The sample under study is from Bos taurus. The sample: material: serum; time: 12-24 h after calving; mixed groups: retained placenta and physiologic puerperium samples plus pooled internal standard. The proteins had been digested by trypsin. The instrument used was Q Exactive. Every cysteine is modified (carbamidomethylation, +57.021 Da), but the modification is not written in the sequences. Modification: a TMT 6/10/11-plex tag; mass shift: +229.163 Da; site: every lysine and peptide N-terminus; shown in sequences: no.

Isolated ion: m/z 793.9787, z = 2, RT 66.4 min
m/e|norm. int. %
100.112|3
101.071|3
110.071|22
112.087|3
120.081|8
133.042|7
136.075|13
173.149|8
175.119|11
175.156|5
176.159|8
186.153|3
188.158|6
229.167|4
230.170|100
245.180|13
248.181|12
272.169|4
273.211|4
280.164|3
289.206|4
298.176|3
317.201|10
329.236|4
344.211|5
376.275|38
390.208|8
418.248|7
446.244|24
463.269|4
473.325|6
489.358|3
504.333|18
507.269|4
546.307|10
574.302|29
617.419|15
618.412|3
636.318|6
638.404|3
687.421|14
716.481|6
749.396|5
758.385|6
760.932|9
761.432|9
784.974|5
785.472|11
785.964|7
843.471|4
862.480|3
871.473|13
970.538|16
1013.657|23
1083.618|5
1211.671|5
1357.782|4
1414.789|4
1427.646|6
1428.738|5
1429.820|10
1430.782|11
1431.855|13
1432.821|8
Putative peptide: SEQPSLVIQK
Confidence in the match: 99%
Modified residues: only the fixed ones
Calculated mass: 1585.9445 Da
Share of listed intensity explained: 55%
Backbone bonds with an ion: 8 of 9
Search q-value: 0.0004
Species: Bos taurus
Precursor neutral mass: 1585.943 Da
Ion assignments:
m/z 101.07: immonium Q
m/z 230.17: whole tag
m/z 280.16: int(PSL-H2O)
m/z 289.21: a1+
m/z 298.18: int(PSL)
m/z 317.20: b1+
m/z 376.28: y1+
m/z 418.25: a2+
m/z 446.24: b2+
m/z 504.33: y2+
m/z 546.31: a3+
m/z 574.30: b3+
m/z 617.42: y3+
m/z 716.48: y4+
m/z 758.39: b5+
m/z 784.97: precursor-H2O++
m/z 785.47: precursor-NH3++
m/z 843.47: a6+
m/z 871.47: b6+
m/z 970.54: b7+
m/z 1013.66: y7+
m/z 1083.62: b8+
m/z 1211.67: b9+